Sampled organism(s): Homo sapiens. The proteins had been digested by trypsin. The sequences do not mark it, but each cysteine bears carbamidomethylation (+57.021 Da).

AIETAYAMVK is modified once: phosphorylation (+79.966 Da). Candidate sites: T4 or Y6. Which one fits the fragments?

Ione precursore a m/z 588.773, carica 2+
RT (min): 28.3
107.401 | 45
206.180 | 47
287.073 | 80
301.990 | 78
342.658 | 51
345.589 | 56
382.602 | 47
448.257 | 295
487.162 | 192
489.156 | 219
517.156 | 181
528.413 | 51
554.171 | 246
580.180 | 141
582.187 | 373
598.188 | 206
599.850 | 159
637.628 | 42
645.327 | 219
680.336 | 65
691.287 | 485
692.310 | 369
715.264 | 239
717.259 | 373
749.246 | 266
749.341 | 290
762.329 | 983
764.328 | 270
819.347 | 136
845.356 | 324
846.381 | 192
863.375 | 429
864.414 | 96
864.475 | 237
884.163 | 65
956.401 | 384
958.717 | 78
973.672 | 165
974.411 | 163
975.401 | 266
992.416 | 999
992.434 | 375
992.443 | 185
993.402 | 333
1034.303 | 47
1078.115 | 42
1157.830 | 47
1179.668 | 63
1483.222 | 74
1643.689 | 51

Supporting ion data: y5 at 691.287 and y6 at 762.329. Fit: Y6, not T4. The peptide is AIETAY[Phospho]AMVK; the site is Y6.

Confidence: 0.99
Fragment assignments: 448.257 is y4; 487.162 is internal-TAY[Phospho]A; 517.156 is internal-AY[Phospho]AM; 691.287 is y5; 762.329 is y6; 845.356 is y7-H2O; 863.375 is y7; 974.411 is y8-H2O; 975.401 is y8-NH3; 992.416 is y8